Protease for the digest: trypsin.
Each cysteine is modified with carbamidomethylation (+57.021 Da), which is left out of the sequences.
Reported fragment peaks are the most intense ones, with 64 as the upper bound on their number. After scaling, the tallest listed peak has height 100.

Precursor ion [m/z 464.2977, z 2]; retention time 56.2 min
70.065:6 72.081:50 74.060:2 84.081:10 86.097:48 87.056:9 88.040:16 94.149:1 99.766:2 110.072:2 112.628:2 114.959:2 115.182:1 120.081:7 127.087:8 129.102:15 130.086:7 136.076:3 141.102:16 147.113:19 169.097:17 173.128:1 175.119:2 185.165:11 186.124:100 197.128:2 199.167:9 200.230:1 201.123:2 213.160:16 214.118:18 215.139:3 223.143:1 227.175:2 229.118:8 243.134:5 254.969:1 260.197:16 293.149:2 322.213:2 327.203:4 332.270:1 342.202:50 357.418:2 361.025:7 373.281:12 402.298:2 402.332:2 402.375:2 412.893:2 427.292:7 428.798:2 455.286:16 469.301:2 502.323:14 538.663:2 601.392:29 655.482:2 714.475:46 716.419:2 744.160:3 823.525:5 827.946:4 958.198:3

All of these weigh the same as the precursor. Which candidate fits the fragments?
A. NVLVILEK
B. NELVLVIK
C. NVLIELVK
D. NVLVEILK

D, sequence NVLVEILK. How many b and y ions does each candidate match? 6 for A, 2 for B, 5 for C and 8 for D.

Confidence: 0.99
Matched peaks: 186.124 -> a2+, 342.202 -> LVE internal, 72.081 -> immonium V, 86.097 -> immonium L/I, 714.475 -> y6+, 601.392 -> y5+, 147.113 -> y1+, 214.118 -> b2+, 455.286 -> LVEI internal, 213.160 -> VL internal, 260.197 -> y2+, 129.102 -> y1-H2O+, 502.323 -> y4+, 373.281 -> y3+, 185.165 -> VL-CO internal, 84.081 -> immonium K-NH3, 87.056 -> a1+, 229.118 -> VE internal, 130.086 -> y1-NH3+, 243.134 -> EI internal, 327.203 -> b3+, 215.139 -> EI-CO internal, 201.123 -> VE-CO internal, 227.175 -> IL internal